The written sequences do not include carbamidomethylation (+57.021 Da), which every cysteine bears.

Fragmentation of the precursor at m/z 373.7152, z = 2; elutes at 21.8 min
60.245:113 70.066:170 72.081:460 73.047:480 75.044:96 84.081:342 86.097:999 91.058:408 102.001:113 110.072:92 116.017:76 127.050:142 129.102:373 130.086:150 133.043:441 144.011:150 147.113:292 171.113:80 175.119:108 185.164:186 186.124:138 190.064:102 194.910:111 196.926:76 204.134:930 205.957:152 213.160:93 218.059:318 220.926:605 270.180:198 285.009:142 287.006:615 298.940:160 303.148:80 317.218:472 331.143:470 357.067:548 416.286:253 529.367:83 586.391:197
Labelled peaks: {"147.113": "y1", "204.134": "y2", "317.218": "y3", "416.286": "y4", "529.367": "y5", "586.391": "y6", "218.059": "b2", "331.143": "b3", "129.102": "y1-H2O", "130.086": "y1-NH3", "186.124": "y2-H2O", "133.043": "a1", "190.064": "a2", "303.148": "a3", "171.113": "internal-GL", "185.164": "internal-LV-CO", "213.160": "internal-LV", "270.180": "internal-GLV", "72.081": "V immonium", "84.081": "K-NH3 immonium", "86.097": "L/I immonium"}
ID: CGLVIGK
Posterior probability: 0.99
Alternatives: n/a
PTMs: only the fixed ones | Calculated mass: 745.4156 Da | Mass error: +0.3 ppm | Matched intensity: 60% | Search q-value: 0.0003 | Protein: Far upstream element-binding protein 3 (FUBP3, Q96I24) | Position in protein: 366-372 | Species: Homo sapiens

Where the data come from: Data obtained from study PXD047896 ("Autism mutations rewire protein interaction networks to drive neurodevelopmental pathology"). Source species: Homo sapiens. The sample: method: Orbitrap Fusion Lumos, label-free. Proteins were cut into peptides with trypsin. Which fragmentation method? HCD.